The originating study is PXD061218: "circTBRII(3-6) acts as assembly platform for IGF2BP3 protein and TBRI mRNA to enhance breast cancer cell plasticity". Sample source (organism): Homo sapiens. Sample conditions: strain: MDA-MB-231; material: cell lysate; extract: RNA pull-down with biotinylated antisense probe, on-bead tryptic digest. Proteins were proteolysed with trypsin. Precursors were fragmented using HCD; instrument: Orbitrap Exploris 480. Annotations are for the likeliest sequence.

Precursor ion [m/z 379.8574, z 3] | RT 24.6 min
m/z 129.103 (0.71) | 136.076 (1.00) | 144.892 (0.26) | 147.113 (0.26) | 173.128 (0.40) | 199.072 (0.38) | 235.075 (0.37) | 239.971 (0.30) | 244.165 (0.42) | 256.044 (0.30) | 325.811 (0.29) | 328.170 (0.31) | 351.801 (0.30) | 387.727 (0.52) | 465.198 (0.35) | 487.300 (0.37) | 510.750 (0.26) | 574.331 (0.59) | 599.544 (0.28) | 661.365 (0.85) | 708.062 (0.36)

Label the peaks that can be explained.
147.113 [y1 +K], 244.165 [y2 +P], 487.300 [y4 +SR], 574.331 [y5 +S], 661.365 [y6 +S], 387.727 [y7²⁺ +L], 235.075 [b2 +M(+15.99)S], 129.103 [y1-H2O]

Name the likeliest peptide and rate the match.
M(+15.99)SELSSSRPK
Certainty: firm

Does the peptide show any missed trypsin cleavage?
Zero missed sites.

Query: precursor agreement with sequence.
Theoretical m/z = 379.8571, thus error = +0.7 ppm.

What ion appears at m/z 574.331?
Ion y5 is the peak at m/z 574.331: the last 5 residues (SSRPK), charge 1+.